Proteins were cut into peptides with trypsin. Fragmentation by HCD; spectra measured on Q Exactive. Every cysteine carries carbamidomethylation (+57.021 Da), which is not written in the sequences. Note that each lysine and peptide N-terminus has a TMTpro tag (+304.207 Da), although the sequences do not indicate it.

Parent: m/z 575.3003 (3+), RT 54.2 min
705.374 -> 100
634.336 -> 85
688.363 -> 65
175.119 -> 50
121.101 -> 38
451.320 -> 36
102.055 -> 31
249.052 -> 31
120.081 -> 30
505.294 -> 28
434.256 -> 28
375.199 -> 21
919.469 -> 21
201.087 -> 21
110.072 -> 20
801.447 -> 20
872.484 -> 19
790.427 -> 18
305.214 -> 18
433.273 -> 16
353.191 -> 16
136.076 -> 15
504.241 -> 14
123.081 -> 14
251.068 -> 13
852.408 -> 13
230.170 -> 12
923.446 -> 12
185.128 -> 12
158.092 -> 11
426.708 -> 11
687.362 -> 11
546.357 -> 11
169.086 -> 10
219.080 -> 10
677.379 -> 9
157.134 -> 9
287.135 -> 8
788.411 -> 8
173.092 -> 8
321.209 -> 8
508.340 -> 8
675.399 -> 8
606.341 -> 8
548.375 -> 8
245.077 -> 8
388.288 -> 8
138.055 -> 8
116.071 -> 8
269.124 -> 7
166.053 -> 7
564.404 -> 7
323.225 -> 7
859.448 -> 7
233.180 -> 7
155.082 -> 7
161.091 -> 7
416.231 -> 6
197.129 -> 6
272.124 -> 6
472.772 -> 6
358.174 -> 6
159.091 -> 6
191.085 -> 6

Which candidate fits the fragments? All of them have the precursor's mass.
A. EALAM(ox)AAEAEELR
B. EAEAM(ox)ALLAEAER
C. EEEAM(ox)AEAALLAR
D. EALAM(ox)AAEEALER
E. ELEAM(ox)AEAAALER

B

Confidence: near certain
Fragment ions: 102.055: E immonium | 157.134: int(AL-CO) | 158.092: y1-NH3 | 173.092: int(AE-CO) | 175.119: y1 | 185.128: int(AL) | 191.085: int(AM(ox)-CO) | 201.087: int(AE) | 219.080: int(AM(ox)) | 272.124: int(AEA) | 287.135: y2-NH3 | 305.214: whole tag | 358.174: y3-NH3 | 375.199: y3 | 434.256: b1 | 504.241: y4 | 505.294: b2 | 606.341: a3 | 634.336: b3 | 677.379: a4 | 687.362: b4-H2O | 688.363: y6 | 705.374: b4 | 788.411: b5-CH4SO | 801.447: y7 | 852.408: b5 | 859.448: b6-CH4SO | 872.484: y8 | 923.446: b6